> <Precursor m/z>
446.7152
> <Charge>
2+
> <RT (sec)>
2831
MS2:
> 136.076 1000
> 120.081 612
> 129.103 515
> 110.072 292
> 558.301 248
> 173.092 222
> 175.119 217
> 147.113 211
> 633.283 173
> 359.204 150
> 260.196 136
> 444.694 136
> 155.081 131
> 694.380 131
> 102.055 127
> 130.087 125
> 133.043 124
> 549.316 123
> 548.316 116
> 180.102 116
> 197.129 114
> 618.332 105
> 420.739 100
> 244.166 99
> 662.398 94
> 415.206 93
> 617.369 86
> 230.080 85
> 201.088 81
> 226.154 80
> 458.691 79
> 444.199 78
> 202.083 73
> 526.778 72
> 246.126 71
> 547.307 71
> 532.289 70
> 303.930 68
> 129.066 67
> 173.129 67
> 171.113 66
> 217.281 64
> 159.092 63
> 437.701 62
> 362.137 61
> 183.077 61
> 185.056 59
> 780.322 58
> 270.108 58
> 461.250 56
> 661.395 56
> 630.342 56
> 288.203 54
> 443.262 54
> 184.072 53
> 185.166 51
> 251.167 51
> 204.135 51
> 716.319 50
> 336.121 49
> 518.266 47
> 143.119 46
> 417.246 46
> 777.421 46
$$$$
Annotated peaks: y1 = 175.119 | y2 = 288.203 | y3 = 417.246 | y5 = 617.369 | a1 = 133.043 | precursor-H2O++ = 437.701 | immonium E = 102.055
Assignment: C[Carbamidomethyl]DSLELR
P(correct): 90%
Chemical formula: C35H61N11O14S
Calculated mass: 891.4120 Da
Matched intensity: 9%
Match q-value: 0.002
Protein: BRCA1-associated protein (Brap, Q99MP8)
Residues: 451-457
Protein's organism: Mus musculus

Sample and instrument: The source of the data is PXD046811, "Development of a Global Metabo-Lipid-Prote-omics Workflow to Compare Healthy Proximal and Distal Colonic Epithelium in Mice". Sample origin: Mus musculus. Experimental condition: genotype: wild type; health: healthy. Proteolytic enzyme: trypsin. MS2 spectra: HCD, acquired on Q Exactive HF-X.